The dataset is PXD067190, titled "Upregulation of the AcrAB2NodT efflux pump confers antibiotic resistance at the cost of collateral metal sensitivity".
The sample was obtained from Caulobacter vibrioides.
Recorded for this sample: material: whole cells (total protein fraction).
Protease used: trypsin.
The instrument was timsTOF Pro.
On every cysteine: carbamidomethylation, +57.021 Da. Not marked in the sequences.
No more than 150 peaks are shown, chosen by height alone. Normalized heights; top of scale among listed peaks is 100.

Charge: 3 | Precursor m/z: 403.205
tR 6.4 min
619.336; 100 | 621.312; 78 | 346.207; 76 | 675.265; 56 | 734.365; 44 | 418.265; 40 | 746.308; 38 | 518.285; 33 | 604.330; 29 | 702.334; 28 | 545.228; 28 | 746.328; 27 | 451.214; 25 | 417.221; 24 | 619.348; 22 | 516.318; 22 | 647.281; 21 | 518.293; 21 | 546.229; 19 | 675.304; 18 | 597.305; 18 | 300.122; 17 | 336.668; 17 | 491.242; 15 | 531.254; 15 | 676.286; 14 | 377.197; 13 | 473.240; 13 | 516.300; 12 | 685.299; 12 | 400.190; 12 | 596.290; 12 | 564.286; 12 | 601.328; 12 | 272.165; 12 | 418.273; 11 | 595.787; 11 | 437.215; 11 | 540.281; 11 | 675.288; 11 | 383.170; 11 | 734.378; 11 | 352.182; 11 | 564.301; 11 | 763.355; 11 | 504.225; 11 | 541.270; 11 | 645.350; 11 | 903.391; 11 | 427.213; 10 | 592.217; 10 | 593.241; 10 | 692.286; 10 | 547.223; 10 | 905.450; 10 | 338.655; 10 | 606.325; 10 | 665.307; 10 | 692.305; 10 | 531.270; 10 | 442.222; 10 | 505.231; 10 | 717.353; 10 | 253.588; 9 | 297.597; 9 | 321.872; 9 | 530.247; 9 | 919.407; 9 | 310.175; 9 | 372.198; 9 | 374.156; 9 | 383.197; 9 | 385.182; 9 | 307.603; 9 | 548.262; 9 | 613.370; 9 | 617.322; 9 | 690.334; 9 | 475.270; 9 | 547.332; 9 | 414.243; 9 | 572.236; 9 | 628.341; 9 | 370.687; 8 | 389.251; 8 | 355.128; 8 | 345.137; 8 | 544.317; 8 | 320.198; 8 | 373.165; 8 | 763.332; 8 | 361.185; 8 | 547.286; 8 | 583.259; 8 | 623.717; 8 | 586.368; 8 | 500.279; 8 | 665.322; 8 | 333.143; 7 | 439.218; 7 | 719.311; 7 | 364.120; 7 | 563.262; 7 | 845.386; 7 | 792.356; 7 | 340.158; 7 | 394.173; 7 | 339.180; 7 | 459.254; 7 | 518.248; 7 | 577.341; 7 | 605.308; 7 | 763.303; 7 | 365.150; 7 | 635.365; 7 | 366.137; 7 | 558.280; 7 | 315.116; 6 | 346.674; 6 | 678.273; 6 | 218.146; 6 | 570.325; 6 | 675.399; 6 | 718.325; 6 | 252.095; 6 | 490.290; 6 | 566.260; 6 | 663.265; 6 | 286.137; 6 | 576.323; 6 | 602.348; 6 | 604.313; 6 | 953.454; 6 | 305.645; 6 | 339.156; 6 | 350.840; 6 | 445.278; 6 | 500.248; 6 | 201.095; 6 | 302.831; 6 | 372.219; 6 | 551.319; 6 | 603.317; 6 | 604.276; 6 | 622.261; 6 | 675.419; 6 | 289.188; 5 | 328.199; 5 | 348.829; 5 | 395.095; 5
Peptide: QDRYEAVGAAK
Certainty: 99%
PTMs: none | Elemental formula: C51H82N16O18 | Share of listed intensity explained: 21% | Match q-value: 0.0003 | From protein: Polyribonucleotide nucleotidyltransferase (pnp, Q9AC32) | Residues: 263-273 | Protein's organism: Caulobacter vibrioides | Observed mass: 1206.593 Da | Order taken from the database: D2-R3
What each peak is: 218.146 y2 +AK, 289.188 y3 +A, 346.207 y4 +G, 445.278 y5 +V, 516.318 y6 +A, 645.350 y7 +E, 540.281 y10 2+ +DRY, 400.190 b3 +QDR, 563.262 b4 +Y, 692.305 b5 +E, 763.332 b6 +A, 919.407 b8 +VG, 531.254 b10 2+ +AA, 272.165 y3-NH3, 328.199 y4-H2O, 628.341 y7-NH3, 531.270 y10-H2O 2+, 383.170 b3-NH3, 675.265 b5-NH3, 746.308 b6-NH3, 373.165 b6-H2O 2+, 845.386 b7-NH3, 451.214 b8-H2O 2+, 372.198 a3